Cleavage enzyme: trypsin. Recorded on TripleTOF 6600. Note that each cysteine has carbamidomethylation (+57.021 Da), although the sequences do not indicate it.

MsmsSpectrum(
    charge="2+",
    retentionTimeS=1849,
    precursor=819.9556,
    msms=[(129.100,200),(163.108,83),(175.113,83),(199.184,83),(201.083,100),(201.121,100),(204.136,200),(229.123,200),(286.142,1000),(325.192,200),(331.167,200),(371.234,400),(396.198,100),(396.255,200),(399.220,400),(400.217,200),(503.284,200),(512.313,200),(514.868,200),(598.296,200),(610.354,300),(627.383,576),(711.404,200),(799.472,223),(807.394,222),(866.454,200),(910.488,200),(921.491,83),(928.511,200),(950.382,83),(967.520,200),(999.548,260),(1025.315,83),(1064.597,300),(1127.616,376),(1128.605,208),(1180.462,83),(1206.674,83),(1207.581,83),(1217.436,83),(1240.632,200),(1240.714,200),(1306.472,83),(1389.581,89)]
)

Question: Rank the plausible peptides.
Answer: LGDLIQAEATPLNVGK
Confidence: confident, 99%
Close rivals: nothing close

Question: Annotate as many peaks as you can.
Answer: y(2) at 204.136, b(3) at 286.142, int PLN at 325.192, a(4) at 371.234, b(4) at 399.220, y(4)-NH3 at 400.217, b(5) at 512.313, y(6)-NH3 at 610.354, y(6) at 627.383, b(7) at 711.404, y(8) at 799.472, y(9)-H2O at 910.488, y(9) at 928.511, y(10) at 999.548, y(11) at 1127.616, y(12) at 1240.714

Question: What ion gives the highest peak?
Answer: What appears at m/z 286.142 is b(3), namely the first 3 residues (LGD), charge 1+.

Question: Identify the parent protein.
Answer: 1,4-dihydroxy-2-naphthoyl-CoA thioesterase 1 (LOC101497234, A0A1S2XGU5), residues 86 to 101.

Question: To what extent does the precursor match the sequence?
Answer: Since the calculated m/z is 819.9567, the error works out to -1.3 ppm.